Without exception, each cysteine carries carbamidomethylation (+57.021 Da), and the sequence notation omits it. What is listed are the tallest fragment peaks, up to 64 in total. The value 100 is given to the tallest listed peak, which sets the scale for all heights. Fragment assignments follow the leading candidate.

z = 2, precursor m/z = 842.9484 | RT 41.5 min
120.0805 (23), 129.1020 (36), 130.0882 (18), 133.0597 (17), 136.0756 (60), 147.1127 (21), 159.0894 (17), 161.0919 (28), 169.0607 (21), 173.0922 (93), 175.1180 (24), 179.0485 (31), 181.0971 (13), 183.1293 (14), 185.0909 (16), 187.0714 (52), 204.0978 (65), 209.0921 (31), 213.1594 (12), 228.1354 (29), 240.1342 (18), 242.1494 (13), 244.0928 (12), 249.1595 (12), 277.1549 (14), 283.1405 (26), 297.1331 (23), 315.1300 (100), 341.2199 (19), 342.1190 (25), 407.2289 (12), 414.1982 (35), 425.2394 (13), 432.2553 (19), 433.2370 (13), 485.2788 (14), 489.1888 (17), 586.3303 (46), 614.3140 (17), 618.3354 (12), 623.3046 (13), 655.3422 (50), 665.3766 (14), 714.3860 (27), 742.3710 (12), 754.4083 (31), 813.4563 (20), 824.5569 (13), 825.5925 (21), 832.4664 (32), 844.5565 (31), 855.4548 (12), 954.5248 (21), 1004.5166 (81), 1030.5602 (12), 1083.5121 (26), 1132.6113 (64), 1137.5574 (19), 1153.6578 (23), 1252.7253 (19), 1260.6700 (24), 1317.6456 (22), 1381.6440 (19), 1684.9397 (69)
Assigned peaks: 175.1180 is y1+, 432.2553 is y4+, 618.3354 is y5+, 832.4664 is y7+, 1004.5166 is y9+, 1132.6113 is y10+, 1260.6700 is y11+, 425.2394 is b4+, 714.3860 is y6-NH3+, 407.2289 is b4-H2O+, 159.0894 is immonium W
Interpretation: [-17.0265]-QVTIQKGDTLWGLSR
Match confidence: 90%
PTMs: cyclisation to pyroglutamate on the N-terminus | Formula: C75H121N21O23 | Theoretical neutral mass: 1683.8944 Da | Matched intensity: 18% | Cleavages seen: 7 of 14 | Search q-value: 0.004 | Order not fixed by the main ion series: Q1-I4, G7-D8, T9-L10, G12-S14

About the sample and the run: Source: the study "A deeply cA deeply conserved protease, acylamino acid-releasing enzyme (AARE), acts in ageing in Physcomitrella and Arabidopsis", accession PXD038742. The study examines the role of acylamino acid-releasing enzymes (AARE), proteases acting on oxidized proteins, in plant ageing in the moss Physcomitrella and in Arabidopsis. Proteomics here covers immunoprecipitations of Citrine-tagged PpAARE isoforms from Physcomitrella protonema to identify the tagged protein and its interaction partners, including other AARE isoforms. Protonema extracts; anti-GFP (GFP-Trap) immunoprecipitation of Citrine-tagged AARE; SDS-PAGE band excision or on-bead trypsin digestion, C18 StageTips; nanoLC-MS/MS on Orbitrap Q Exactive Plus; Mascot and MaxQuant label-free quantification. The sample: organism: Physcomitrella patens. Protein digestion was performed with trypsin.